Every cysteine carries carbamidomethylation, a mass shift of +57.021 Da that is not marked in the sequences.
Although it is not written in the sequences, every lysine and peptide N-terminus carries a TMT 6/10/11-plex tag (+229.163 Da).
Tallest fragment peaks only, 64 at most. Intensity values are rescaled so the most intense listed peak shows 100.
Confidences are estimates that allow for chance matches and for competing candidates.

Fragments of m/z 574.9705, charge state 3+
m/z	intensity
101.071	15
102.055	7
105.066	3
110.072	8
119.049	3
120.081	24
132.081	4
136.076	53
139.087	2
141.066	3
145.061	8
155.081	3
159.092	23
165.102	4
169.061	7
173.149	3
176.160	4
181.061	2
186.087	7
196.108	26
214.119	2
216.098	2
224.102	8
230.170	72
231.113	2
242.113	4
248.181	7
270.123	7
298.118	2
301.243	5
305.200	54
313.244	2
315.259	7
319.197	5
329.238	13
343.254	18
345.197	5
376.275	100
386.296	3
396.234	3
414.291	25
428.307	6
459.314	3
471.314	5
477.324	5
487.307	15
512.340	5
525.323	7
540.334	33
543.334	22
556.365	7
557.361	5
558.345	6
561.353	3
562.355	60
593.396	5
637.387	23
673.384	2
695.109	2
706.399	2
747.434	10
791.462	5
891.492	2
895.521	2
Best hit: LAGS(+79.97)PPGSGQWK
Certainty: 0.99
PTMs: phosphorylation on S4
Formula: C69[13C]8H122N17[15N]2O23P
Calculated mass: 1721.8908 Da
Precursor mass error: -0.6 ppm
Matched intensity: 55%
Bond coverage: 7 of 11
From protein: Taperin (TPRN, Q4KMQ1)
Residues: 238-249
Order not fixed by the main ion series: S4-P6, G7-S8, G9-Q10
Assignments: 376.28 = y1 +K, 562.36 = y2 +W, 747.43 = y4 +GQ, 891.49 = y6 +GS, 343.25 = b1 +L, 414.29 = b2 +A, 471.31 = b3 +G, 673.38 = y3-NH3, 540.33 = b4-H3PO4, 637.39 = b5-H3PO4, 791.46 = b7-H3PO4, 315.26 = a1, 386.30 = a2, 145.06 = internal GS, 155.08 = internal PG, 186.09 = internal GQ, 224.10 = internal PGS-H2O, 242.11 = internal PGS, 101.07 = immonium Q, 159.09 = immonium W, 230.17 = intact tag

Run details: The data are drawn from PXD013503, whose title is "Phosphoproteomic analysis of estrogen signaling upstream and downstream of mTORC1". The sample was sourced from Homo sapiens. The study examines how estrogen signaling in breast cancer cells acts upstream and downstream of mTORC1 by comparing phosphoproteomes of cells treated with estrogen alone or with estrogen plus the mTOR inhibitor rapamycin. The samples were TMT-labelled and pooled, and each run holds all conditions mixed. The sample: strain: MCF-7; material: cells; mixed conditions: estrogen; estrogen plus rapamycin. The peptides were measured on Q Exactive.